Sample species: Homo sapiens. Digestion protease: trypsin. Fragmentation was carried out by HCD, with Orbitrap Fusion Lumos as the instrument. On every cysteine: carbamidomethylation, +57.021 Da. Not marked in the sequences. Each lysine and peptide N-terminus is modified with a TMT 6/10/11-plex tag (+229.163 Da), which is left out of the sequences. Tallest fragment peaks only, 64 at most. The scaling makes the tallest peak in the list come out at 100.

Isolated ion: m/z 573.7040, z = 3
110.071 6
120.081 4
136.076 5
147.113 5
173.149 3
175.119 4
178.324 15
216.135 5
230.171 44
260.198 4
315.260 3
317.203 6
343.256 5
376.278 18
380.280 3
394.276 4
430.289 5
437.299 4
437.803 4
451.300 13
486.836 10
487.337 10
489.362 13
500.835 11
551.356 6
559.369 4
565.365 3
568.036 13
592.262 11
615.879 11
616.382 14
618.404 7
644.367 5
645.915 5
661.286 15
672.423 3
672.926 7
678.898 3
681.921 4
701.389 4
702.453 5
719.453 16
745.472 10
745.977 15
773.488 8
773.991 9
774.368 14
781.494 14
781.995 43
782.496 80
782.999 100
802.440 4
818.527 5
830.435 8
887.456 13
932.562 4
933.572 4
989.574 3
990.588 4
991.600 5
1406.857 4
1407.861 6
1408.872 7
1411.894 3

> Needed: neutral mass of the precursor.
1718.090 Da, which is the difference m/z − 1.00728 multiplied by 3.

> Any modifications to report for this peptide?
No reportable modification.

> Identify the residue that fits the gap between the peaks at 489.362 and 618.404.
The gap comes to 129.042. The residue that fits is glutamate (E), residue mass 129.043.

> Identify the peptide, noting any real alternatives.
- SIKNVTELK 99%

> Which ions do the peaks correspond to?
- intact tag, 230.17
- b_1, 317.20
- y_1, 376.28
- b_3^2+, 394.28
- b_2, 430.29
- b_4^2+, 451.30
- y_2, 489.36
- b_5^2+, 500.84
- b_6^2+, 551.36
- parent-NH3^3+, 568.04
- b_7^2+, 615.88
- b_7^2+ isotope, 616.38
- y_3, 618.40
- b_8^2+, 672.42
- y_4, 719.45
- y_5, 818.53
- y_6, 932.56
- y_6 isotope, 933.57